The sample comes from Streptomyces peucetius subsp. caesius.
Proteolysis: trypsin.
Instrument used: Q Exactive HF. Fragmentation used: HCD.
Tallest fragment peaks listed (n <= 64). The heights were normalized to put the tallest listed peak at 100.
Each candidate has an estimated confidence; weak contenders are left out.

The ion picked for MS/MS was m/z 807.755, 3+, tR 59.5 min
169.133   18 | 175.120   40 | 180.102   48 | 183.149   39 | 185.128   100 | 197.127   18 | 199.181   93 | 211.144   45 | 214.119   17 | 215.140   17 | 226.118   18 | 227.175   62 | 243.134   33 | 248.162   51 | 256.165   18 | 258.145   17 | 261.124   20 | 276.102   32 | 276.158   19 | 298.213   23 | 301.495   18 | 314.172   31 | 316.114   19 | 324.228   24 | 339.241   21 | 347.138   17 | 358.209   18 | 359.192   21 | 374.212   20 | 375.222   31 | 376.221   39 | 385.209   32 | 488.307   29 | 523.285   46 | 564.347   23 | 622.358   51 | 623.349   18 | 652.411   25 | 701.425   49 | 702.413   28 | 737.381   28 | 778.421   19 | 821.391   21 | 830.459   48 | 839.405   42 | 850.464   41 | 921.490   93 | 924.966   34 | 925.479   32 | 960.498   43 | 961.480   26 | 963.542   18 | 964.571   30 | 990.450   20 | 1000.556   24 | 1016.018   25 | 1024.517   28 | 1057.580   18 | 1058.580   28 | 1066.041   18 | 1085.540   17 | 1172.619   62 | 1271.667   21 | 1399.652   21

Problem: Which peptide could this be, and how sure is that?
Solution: ILM(ox)QANSEDRVNAILDVFQTK
P(correct): 99%

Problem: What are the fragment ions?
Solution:
180.102 y3-17(2+)
199.181 a2
227.175 b2
248.162 y2
298.213 internal AIL
347.138 internal M(ox)QA
358.209 y3-18
359.192 y3-17
374.212 b3
376.221 y3
523.285 y4
622.358 y5
623.349 b6-64
702.413 y12(2+)
737.381 y6
850.464 y7
924.966 y16(2+)
960.498 y17(2+)
963.542 y8
1016.018 y18-17(2+)
1024.517 y18(2+)

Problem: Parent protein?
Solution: Nucleotide-binding protein OGH68_21505 (OGH68_21505, A0ABY6I9V0), residues 48 to 68.